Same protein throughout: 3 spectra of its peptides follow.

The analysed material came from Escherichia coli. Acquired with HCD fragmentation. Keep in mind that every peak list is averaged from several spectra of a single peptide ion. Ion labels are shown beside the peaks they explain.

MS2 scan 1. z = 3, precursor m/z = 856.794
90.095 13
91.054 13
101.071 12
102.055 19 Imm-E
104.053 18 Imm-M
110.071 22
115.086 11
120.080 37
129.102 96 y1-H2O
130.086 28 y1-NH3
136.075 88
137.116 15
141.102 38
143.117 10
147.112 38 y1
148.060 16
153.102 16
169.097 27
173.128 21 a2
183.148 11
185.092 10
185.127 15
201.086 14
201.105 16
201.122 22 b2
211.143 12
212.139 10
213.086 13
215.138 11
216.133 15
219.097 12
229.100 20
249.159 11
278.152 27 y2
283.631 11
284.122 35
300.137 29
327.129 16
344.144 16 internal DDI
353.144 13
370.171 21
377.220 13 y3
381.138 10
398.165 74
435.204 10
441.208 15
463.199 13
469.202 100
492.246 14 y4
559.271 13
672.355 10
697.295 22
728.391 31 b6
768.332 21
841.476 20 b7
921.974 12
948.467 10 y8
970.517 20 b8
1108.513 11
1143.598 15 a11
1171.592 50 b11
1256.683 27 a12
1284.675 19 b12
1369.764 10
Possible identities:
1. SLLREEIEGSGILSK[Label:13C(6)15N(2)]DDIIDVMK (prob. 99%)

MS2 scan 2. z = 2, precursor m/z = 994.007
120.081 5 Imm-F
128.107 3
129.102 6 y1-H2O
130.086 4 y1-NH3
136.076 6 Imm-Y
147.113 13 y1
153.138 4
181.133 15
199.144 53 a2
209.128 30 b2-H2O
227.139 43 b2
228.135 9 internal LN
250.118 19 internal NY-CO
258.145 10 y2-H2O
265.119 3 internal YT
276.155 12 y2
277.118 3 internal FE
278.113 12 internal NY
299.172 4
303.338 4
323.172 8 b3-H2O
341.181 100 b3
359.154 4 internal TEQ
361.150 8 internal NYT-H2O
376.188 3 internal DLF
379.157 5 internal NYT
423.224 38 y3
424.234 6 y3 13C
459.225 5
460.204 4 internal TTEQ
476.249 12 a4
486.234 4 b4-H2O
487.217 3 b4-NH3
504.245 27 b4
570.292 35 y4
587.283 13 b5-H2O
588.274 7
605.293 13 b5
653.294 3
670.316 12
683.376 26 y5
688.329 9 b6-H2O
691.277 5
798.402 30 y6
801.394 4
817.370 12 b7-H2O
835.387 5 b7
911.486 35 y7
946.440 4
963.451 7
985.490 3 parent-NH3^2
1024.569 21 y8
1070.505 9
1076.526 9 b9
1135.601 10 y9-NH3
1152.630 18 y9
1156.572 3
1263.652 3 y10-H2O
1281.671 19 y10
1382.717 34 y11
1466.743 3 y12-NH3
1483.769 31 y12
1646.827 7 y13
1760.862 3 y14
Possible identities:
1. [Acetyl]-ALNYTTEQILDLFFEK (prob. 99%)

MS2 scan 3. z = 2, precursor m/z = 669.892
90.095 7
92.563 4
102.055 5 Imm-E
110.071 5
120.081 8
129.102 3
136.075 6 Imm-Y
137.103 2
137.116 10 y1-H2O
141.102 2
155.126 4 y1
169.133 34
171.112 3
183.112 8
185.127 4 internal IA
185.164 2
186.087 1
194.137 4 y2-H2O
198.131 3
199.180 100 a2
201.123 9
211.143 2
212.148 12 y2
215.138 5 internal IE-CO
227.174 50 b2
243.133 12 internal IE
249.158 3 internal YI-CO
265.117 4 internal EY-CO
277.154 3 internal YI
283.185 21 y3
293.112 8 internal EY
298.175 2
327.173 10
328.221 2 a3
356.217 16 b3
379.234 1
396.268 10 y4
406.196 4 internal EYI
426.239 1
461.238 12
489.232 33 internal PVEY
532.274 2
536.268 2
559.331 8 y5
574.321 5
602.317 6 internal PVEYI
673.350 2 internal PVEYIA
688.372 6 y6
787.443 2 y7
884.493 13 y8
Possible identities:
1. LIEVPVEYIAGK[Label:13C(6)15N(2)] (prob. 99%)

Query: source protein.
DNA-directed RNA polymerase subunit beta (rpoB, P0A8V2).

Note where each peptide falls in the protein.
ALNYTTEQILDLFFEK (212-227), LIEVPVEYIAGK (284-295), SLLREEIEGSGILSKDDIIDVMK (408-430).

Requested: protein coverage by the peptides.
51 out of 1342 residues (4%).